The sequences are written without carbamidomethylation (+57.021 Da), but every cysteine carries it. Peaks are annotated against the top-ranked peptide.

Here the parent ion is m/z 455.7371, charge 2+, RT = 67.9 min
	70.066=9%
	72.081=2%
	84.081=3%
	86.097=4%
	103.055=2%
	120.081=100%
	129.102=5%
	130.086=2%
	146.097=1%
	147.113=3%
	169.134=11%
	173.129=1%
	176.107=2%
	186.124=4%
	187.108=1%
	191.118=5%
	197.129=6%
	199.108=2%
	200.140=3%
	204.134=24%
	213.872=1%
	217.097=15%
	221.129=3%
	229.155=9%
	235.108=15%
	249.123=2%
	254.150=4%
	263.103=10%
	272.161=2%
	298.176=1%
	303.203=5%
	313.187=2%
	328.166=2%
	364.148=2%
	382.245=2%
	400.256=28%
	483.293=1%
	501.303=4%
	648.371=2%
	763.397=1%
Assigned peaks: 147.11 y1 +K, 204.13 y2 +G, 303.20 y3 +V, 400.26 y4 +P, 501.30 y5 +T, 648.37 y6 +F, 763.40 y7 +D, 263.10 b2 +FD, 129.10 y1-18, 130.09 y1-17, 186.12 y2-18, 187.11 y2-17, 382.25 y4-18, 483.29 y5-18, 235.11 a2, 169.13 int(PV-28), 197.13 int(PV), 199.11 int(TP), 221.13 int(FT-28), 249.12 int(FT), 254.15 int(PVG), 298.18 int(TPV), 364.15 int(DFT), 70.07 immonium P, 72.08 immonium V, 84.08 immonium K-17, 120.08 immonium F
Proposed sequence: FDFTPVGK
Probability correct: 0.99
Alternative assignments: nothing close
PTMs: none
Error: +0.0 ppm
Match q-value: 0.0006
Protein match: Ribonuclease J 1 (rnj1, Q99V09)
Residues: 167-174
Protein's organism: Staphylococcus aureus
Observed mass: 909.460 Da
Stretches of unproven order: none

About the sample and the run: Sample: Staphylococcus aureus. Sample conditions: strain: SA191REV (sequence type 239); material: cells; medium: LB. The protease here was trypsin. The mass spectrometer was Q Exactive HF.